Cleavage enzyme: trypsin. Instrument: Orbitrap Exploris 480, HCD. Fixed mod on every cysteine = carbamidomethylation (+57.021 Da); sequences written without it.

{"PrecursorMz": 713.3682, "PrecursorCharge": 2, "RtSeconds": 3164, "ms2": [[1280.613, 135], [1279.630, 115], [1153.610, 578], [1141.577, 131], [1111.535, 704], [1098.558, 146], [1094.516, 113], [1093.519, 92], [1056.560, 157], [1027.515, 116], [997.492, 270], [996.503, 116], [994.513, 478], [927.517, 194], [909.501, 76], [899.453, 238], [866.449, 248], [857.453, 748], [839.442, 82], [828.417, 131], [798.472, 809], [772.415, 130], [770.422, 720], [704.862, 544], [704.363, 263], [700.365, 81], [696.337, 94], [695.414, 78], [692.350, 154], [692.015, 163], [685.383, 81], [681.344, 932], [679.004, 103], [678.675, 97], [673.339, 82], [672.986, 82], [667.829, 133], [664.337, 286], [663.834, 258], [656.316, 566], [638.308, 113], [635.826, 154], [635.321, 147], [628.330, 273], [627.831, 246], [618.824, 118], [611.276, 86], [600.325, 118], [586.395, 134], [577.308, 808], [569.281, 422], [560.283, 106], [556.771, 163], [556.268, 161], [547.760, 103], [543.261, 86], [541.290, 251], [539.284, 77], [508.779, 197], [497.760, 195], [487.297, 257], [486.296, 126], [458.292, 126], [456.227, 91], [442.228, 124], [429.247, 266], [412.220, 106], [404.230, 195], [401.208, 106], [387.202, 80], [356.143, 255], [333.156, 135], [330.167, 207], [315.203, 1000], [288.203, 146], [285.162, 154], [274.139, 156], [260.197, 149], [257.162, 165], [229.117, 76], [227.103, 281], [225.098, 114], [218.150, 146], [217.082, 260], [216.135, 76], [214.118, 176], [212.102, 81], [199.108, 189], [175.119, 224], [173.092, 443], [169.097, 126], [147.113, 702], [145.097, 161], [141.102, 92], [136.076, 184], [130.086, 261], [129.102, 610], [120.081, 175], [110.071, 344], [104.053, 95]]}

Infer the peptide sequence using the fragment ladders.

Converting the precursor at m/z 713.3682 (2+) to neutral mass gives 1424.722 Da.

Reading the y ions from the C-terminus, with water plus a proton (19.018) as the start:
y1 147.113: +128.095 = K
y2 218.150: +71.037 = A
y3 315.203: +97.053 = P
y4 429.247: +114.044 = N
y5 560.283: +131.036 = M
y7 770.422: +210.139 = possibly L/I + P
y8 857.453: +87.031 = S
y9 994.513: +137.060 = H
y10 1141.577: +147.064 = F
From the final y ion to the whole peptide (MH+): 284.15 = possibly Q + R

b series, read from the N-terminus, beginning at a proton (1.007):
b ion 214.118: +213.111 = possibly G + R, or N + V
b ion 569.281: +355.163 = an unread stretch
b ion 656.316: +87.035 = S
b ion 866.449: +210.133 = possibly L/I + P
b ion 997.492: +131.043 = M
b ion 1111.535: +114.043 = N
b ion 1279.630: +168.095 = possibly A + P
Remainder from the last b ion to MH+ minus water: 128.09 = K

From b 214.118, y 1141.577 and the neutral mass: 71.04 = A

Partial sequence: (213.111 Da)AFHS(210.133 Da)MNPAK.

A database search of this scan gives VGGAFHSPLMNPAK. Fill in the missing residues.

The gap of 213.111 is VGG, calculated 213.111.
The gap of 210.133 is PL, calculated 210.137.
The peptide's calculated mass is 1424.723 Da.

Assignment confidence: 99%
Assignments: 315.20 = y3 | 857.45 = y8 | 770.42 = y7 | 1111.54 = b11 | 147.11 = y1 | 129.10 = a2 | 656.32 = b7 | 994.51 = y9 | 569.28 = b6 | 110.07 = immonium H | 664.34 = y13++ isotope | 997.49 = b10 | 429.25 = y4 | 704.36 = parent-H2O++ | 130.09 = y1-NH3 | 663.83 = y13++ | 541.29 = a6 | 866.45 = b9 | 497.76 = y9++ | 214.12 = b3 | 120.08 = immonium F | 556.77 = b11++ isotope | 556.27 = b11++ | 635.83 = y12++ isotope | 635.32 = y12++ | 218.15 = y2 | 333.16 = internal-GGAF | 1141.58 = y10 | 169.10 = internal-PA | 1279.63 = b13 | 225.10 = internal-HS | 1094.52 = b11-NH3 | 638.31 = b7-H2O | 560.28 = y5 | 412.22 = y4-NH3 | 547.76 = b11-NH3++ | 104.05 = immonium M | 141.10 = internal-PA-CO | 1093.52 = b11-H2O | 456.23 = internal-PLMN | 543.26 = y5-NH3 | 839.44 = y8-H2O | 212.10 = internal-NP